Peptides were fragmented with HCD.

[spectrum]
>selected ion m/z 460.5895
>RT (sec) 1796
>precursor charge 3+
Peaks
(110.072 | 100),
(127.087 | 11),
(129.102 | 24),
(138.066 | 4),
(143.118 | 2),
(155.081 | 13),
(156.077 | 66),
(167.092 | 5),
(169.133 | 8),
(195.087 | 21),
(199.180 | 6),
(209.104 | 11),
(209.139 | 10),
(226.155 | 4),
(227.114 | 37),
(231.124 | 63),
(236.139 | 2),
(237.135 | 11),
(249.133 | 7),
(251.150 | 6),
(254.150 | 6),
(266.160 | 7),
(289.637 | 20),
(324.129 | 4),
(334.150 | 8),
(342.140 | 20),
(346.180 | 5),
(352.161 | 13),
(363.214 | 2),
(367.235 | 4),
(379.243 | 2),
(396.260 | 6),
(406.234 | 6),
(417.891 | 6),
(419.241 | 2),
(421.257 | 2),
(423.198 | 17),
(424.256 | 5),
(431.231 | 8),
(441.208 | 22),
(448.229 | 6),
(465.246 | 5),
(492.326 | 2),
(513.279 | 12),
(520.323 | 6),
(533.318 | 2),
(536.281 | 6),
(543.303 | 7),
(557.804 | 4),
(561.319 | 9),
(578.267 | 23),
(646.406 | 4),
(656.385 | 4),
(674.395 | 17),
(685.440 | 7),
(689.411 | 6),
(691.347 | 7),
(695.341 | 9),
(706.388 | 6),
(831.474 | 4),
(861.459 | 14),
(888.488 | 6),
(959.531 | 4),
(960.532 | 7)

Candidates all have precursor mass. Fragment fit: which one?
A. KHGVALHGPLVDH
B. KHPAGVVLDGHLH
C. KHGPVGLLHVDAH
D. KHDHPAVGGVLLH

C, KHGPVGLLHVDAH.

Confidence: 99%
Peak identities:
156.077,y1
227.114,y2
342.140,y3
441.208,y4
578.267,y5
289.637,y5²⁺
691.347,y6
346.180,y6²⁺
861.459,y8
431.231,y8²⁺
960.532,y9
557.804,y11²⁺
417.891,y12³⁺
266.160,b2
689.411,b7
138.066,y1-H2O
209.104,y2-H2O
324.129,y3-H2O
423.198,y4-H2O
249.133,b2-NH3
251.150,b5-H2O²⁺
127.087,int GP-CO
155.081,int GP
167.092,int HG-CO
195.087,int HG
209.139,int HV-CO
237.135,int HV
254.150,int GPV
352.161,int HVD
367.235,int PVGL
421.257,int GLLH
465.246,int LHVD
110.072,imm H